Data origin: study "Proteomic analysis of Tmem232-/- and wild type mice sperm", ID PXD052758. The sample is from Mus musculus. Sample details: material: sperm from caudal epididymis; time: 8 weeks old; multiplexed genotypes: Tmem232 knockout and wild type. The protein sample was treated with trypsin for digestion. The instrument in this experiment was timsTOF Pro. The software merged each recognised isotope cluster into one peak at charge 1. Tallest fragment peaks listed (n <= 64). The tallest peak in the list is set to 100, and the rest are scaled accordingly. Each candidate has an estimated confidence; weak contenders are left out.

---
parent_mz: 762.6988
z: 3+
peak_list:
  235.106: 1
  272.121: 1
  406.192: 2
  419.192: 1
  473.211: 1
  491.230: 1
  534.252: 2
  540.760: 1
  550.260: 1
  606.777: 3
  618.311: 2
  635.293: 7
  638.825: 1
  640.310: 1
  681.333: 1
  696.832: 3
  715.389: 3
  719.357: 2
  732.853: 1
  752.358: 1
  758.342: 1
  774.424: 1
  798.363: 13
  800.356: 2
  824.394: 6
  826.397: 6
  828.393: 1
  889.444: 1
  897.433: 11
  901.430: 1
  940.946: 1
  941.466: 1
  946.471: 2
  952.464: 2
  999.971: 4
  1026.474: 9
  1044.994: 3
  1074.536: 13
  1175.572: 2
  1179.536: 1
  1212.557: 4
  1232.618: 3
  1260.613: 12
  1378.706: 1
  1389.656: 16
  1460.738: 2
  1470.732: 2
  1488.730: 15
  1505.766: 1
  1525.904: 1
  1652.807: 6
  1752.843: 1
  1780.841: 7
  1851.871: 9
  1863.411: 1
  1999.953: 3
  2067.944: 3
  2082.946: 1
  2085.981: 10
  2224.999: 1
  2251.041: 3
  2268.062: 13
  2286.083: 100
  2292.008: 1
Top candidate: KRPDFASSGQWEVYTQSNGK with an M+1 precursor
Confidence: probable
Modified residues: none; Elemental formula: C100H149N29O33; Calculated mass: 2284.0873 Da; Share of listed intensity explained: 23%; Backbone bonds with an ion: 10 of 19
Fragment ions:
715.389 → b6
826.397 → b14++
889.444 → b8
940.946 → b16++
946.471 → b9
1074.536 → b10
1232.618 → a11
1260.613 → b11
1389.656 → b12
1460.738 → a13
1470.732 → b13-H2O
1488.730 → b13
1752.843 → b15